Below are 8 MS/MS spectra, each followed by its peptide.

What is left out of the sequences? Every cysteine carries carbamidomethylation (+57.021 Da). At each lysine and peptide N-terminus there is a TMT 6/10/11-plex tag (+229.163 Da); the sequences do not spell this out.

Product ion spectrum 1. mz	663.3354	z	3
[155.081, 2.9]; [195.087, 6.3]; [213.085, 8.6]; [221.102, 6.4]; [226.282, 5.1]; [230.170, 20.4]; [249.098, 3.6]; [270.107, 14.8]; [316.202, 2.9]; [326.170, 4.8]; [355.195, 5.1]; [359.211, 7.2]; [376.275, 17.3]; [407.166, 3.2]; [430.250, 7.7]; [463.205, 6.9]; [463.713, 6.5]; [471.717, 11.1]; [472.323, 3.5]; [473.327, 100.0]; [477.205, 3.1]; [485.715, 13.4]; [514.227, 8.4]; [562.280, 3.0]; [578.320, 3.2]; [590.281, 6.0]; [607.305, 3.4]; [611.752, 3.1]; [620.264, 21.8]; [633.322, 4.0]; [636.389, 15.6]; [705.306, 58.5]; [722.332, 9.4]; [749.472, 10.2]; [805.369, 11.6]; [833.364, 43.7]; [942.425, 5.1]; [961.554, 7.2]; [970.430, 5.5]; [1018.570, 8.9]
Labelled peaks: 376.275 -> y1; 473.327 -> y2; 636.389 -> y3; 749.472 -> y4; 961.554 -> y6; 1018.570 -> y7; 578.320 -> y8++; 359.211 -> b1; 430.250 -> b2; 590.281 -> b3; 705.306 -> b4; 833.364 -> b5; 970.430 -> b6; 485.715 -> b6++; 514.227 -> b7++; 620.264 -> b9++; 477.205 -> b6-NH3++; 611.752 -> b9-NH3++; 562.280 -> a3; 805.369 -> a5; 942.425 -> a6; 155.081 -> int(GP); 195.087 -> int(HG); 213.085 -> int(PD); 270.107 -> int(GPD); 326.170 -> int(PDL); 407.166 -> int(HGPD); 230.170 -> intact tag
Ranked matches:
  EACDQHGPDLYPK (firm, 99%)
Molecular formula: C81[13C]8H136N20[15N]2O27S; Precursor error: -1.6 ppm; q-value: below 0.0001; Observed mass: 1986.984 Da

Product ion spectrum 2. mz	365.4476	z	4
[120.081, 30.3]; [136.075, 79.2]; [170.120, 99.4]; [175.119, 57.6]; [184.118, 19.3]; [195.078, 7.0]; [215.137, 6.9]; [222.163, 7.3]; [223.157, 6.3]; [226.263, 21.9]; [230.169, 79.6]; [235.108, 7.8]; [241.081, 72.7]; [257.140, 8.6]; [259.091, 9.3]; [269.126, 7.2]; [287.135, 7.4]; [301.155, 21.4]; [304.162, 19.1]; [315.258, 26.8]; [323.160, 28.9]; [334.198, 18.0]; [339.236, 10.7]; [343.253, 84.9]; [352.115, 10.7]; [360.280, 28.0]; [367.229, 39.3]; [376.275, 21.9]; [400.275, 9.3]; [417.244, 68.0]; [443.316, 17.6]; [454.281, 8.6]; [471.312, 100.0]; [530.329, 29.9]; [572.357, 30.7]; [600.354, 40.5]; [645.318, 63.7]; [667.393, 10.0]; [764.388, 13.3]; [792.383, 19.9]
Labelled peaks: 175.119 -> y1; 304.162 -> y2; 417.244 -> y3; 530.329 -> y4; 667.393 -> y5; 334.198 -> y5++; 367.229 -> b1; 184.118 -> b1++; 645.318 -> b3; 323.160 -> b3++; 792.383 -> b4; 287.135 -> y2-NH3; 339.236 -> a1; 764.388 -> a4; 120.081 -> immonium F; 136.075 -> immonium Y; 230.169 -> intact tag
Ranked matches:
  HYDFHILER (firm, 99%)
Molecular formula: C65[13C]4H100N17[15N]O17; Precursor error: -0.4 ppm; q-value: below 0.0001; Observed mass: 1457.761 Da

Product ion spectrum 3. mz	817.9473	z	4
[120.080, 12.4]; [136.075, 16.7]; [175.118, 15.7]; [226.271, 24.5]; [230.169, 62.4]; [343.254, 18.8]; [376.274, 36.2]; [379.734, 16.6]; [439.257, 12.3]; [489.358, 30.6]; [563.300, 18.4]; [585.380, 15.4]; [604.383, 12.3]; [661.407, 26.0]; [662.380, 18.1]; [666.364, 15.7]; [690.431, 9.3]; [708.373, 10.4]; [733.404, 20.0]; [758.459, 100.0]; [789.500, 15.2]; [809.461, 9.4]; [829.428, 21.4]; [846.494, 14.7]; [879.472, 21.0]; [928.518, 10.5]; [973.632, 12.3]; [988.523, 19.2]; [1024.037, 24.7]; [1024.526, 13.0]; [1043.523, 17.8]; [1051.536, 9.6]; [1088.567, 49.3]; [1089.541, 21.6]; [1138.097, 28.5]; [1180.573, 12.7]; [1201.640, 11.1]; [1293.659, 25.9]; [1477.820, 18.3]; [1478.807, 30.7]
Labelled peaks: 376.274 -> y1; 489.358 -> y2; 604.383 -> y3; 661.407 -> y4; 758.459 -> y5; 379.734 -> y5++; 666.364 -> b4; 829.428 -> b5; 1043.523 -> b7; 879.472 -> b11++; 988.523 -> b13++; 1024.037 -> b14++; 1088.567 -> b15++; 1138.097 -> b16++; 439.257 -> y6-H2O++; 120.080 -> immonium F; 136.075 -> immonium Y; 230.169 -> intact tag
Ranked matches:
  TYTAYVDLEKDFAAEVVHPGDLK (firm, 99%)
Molecular formula: C142[13C]12H237N30[15N]3O44; Precursor error: -1.1 ppm; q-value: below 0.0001; Observed mass: 3267.760 Da

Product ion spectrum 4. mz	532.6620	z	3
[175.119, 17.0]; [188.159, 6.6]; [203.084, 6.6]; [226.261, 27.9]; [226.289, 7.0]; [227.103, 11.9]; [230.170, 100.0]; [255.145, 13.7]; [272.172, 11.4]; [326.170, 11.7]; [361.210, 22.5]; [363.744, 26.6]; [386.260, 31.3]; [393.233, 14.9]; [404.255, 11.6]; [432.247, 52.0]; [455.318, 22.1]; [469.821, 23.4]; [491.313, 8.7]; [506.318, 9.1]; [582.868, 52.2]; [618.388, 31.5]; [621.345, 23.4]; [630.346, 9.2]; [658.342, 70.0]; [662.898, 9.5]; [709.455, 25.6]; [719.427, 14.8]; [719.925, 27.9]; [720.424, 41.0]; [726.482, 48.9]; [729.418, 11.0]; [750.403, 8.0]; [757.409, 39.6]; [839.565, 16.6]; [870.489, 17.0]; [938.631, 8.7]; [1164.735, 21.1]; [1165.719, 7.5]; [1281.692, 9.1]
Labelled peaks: 175.119 -> y1; 272.172 -> y2; 726.482 -> y4; 363.744 -> y4++; 839.565 -> y5; 938.631 -> y6; 469.821 -> y6++; 1164.735 -> y8; 582.868 -> y8++; 618.388 -> y9++; 361.210 -> b1; 432.247 -> b2; 658.342 -> b4; 757.409 -> b5; 870.489 -> b6; 662.898 -> b8++; 255.145 -> y2-NH3; 709.455 -> y4-NH3; 404.255 -> a2; 630.346 -> a4; 729.418 -> a5; 227.103 -> int(PE); 326.170 -> int(PEV); 455.318 -> int(PK); 230.170 -> intact tag
Ranked matches:
  MAPEVLPKPR (firm, 99%)
Molecular formula: C67[13C]8H128N16[15N]2O17S; Precursor error: +0.4 ppm; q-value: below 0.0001; Observed mass: 1594.964 Da

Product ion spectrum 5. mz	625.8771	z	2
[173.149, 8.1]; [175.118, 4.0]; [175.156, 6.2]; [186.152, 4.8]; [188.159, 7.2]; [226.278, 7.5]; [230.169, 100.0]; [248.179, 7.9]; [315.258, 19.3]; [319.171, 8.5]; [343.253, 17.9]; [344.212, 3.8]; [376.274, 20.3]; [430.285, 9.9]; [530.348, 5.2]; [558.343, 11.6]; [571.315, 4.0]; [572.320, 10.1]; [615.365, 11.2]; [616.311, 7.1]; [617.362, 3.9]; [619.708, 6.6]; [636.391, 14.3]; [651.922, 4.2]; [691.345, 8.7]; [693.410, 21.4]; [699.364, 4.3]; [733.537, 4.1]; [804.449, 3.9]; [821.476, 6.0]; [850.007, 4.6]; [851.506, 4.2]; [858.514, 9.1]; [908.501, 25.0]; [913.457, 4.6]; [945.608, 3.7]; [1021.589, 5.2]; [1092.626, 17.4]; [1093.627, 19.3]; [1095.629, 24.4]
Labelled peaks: 376.274 -> y1; 636.391 -> y3; 693.410 -> y4; 821.476 -> y5; 908.501 -> y6; 343.253 -> b1; 430.285 -> b2; 558.343 -> b3; 615.365 -> b4; 804.449 -> y5-NH3; 315.258 -> a1; 530.348 -> a3; 617.362 -> precursor-NH3++; 230.169 -> intact tag
Ranked matches:
  ISQGPYK (firm, 99%)
Molecular formula: C52[13C]8H97N11[15N]2O15; Precursor error: -3.2 ppm; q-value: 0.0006; Observed mass: 1249.740 Da

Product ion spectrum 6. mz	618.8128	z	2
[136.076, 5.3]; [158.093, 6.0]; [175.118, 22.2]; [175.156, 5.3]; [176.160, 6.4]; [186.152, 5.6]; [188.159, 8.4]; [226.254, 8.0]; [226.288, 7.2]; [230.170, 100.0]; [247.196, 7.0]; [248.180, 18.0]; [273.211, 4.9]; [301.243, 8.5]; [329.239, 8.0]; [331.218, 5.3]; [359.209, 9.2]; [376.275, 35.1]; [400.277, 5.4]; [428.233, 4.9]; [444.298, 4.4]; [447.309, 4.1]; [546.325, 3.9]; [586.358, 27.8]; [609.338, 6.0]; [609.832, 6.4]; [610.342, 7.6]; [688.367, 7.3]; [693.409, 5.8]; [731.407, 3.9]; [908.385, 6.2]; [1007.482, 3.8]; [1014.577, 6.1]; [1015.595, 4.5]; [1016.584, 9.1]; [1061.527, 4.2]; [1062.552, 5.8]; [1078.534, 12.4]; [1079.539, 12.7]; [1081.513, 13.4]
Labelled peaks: 175.118 -> y1; 908.385 -> y8; 329.239 -> b1; 400.277 -> b2; 688.367 -> b4; 158.093 -> y1-NH3; 301.243 -> a1; 230.170 -> intact tag
Ranked matches:
  VACQASSER (good, 90%)
Molecular formula: C46[13C]4H86N15[15N]O18S; Precursor error: -1.7 ppm; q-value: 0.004; Observed mass: 1235.611 Da

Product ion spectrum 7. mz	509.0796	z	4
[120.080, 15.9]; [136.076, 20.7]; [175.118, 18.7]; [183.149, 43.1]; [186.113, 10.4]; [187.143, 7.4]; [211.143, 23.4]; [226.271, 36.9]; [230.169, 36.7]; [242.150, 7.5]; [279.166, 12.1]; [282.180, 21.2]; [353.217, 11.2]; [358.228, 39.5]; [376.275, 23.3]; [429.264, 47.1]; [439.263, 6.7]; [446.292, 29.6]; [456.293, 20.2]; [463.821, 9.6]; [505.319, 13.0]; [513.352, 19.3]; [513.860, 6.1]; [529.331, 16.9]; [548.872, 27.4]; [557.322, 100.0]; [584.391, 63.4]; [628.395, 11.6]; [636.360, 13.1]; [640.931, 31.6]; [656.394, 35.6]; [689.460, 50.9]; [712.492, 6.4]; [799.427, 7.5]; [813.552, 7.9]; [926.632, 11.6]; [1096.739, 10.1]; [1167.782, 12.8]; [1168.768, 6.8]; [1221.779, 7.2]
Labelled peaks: 175.118 -> y1; 456.293 -> y4; 813.552 -> y5; 926.632 -> y6; 463.821 -> y6++; 513.352 -> y7++; 1096.739 -> y8; 548.872 -> y8++; 1167.782 -> y9; 584.391 -> y9++; 640.931 -> y10++; 689.460 -> y11++; 358.228 -> b1; 429.264 -> b2; 557.322 -> b3; 656.394 -> b4; 439.263 -> y4-NH3; 529.331 -> a3; 628.395 -> a4; 183.149 -> int(PL-CO); 211.143 -> int(PL); 242.150 -> int(AAV); 282.180 -> int(PLA); 353.217 -> int(PLAA); 230.169 -> intact tag
Ranked matches:
  QAQVPLAAVIKPLAR (firm, 99%)
Molecular formula: C88[13C]8H167N23[15N]2O22; Precursor error: -1.7 ppm; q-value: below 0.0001; Observed mass: 2032.289 Da

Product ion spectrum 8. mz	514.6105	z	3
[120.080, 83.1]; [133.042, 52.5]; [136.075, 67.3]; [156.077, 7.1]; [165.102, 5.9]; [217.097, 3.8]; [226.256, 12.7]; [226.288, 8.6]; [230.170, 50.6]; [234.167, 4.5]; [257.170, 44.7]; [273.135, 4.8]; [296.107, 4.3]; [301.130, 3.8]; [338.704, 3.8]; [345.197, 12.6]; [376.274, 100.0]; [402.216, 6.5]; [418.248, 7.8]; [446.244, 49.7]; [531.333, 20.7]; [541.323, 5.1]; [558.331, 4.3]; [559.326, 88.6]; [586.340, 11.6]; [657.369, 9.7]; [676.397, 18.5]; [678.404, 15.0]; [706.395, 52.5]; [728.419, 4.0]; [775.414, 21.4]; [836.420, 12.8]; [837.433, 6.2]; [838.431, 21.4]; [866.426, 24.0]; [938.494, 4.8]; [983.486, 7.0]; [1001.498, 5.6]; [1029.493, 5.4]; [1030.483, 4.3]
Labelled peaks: 376.274 -> y1; 257.170 -> y2++; 676.397 -> y3; 338.704 -> y3++; 836.420 -> y4; 983.486 -> y5; 345.197 -> b1; 446.244 -> b2; 559.326 -> b3; 706.395 -> b4; 866.426 -> b5; 1029.493 -> b6; 418.248 -> a2; 531.333 -> a3; 678.404 -> a4; 838.431 -> a5; 1001.498 -> a6; 273.135 -> int(YH-CO); 301.130 -> int(YH); 120.080 -> immonium F; 133.042 -> immonium C(cam); 136.075 -> immonium Y; 230.170 -> intact tag
Ranked matches:
  DTLFCYHK (firm, 99%)
Molecular formula: C65[13C]8H110N14[15N]2O18S; Precursor error: -1.1 ppm; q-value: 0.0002; Observed mass: 1540.810 Da

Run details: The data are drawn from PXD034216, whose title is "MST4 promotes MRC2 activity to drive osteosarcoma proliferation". Organism(s): Homo sapiens. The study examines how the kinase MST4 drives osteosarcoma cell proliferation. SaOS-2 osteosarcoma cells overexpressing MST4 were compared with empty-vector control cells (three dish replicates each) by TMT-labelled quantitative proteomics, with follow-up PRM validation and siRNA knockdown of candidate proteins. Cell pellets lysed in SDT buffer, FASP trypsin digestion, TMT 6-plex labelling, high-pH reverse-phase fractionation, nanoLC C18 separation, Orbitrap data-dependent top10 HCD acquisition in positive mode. Sample conditions: strain: SaOS-2; material: osteosarcoma cells; tmt mix: MST4 overexpression and empty vector control, three replicates each. Proteins were digested with trypsin. Acquisition details: instrument Orbitrap Fusion, fragmentation HCD.